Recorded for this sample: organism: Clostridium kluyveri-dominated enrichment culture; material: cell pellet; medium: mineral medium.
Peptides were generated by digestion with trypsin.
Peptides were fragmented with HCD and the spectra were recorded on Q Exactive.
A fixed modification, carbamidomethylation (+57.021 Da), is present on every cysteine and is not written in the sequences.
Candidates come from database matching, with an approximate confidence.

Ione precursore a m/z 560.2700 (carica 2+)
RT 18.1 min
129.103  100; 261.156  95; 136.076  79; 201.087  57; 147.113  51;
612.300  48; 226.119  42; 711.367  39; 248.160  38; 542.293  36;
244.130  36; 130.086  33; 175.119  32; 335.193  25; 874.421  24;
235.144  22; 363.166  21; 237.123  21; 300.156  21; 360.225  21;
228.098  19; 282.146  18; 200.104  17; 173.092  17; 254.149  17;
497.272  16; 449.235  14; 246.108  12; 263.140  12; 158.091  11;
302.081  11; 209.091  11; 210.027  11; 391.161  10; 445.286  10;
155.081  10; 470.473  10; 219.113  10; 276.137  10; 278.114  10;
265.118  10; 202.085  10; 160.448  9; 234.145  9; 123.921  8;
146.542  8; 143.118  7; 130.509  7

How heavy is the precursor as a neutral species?
1118.525 Da, which is the difference m/z − 1.00728 multiplied by 2.

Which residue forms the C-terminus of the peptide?
K (lysine).

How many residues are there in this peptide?
It has 10 residues.

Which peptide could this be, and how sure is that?
SGTYVYNSTK
Probability: 0.99
Not ruled out: none close

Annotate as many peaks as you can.
129.103 [y1-H2O], 130.086 [y1-NH3], 136.076 [Imm-Y], 147.113 [y1], 228.098 [b3-H2O], 246.108 [b3], 248.160 [y2], 335.193 [y3], 391.161 [b4-H2O], 449.235 [y4], 612.300 [y5], 711.367 [y6]

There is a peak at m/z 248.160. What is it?
For m/z 248.160, the assignment is y2: the last 2 residues (TK), charge 1+.

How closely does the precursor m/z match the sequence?
The deviation from the calculated m/z of 560.2695 is +0.9 ppm.